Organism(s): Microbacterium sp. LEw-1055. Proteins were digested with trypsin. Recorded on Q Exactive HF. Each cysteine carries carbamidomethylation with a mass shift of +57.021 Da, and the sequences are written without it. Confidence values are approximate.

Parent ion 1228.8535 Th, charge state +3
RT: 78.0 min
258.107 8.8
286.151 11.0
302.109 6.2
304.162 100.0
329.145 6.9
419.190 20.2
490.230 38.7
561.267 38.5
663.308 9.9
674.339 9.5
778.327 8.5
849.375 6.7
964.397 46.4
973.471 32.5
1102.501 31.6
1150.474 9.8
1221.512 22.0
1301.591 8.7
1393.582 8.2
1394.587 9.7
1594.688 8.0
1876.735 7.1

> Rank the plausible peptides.
ERYVDDADWATAAEQSSEDDEAQEGNQLAADER 99%

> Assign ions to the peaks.
304.162 y2 | 964.397 b8 | 490.230 y4 | 561.267 y5 | 973.471 y9 | 1102.501 y10 | 1221.512 b10 | 419.190 y3 | 286.151 b2 | 663.308 b5 | 1150.474 b9 | 1394.587 b12 isotope | 674.339 y6 | 258.107 int(EQ) | 1301.591 y12 | 778.327 b6 | 1393.582 b12 | 329.145 int(AEQ) | 849.375 b7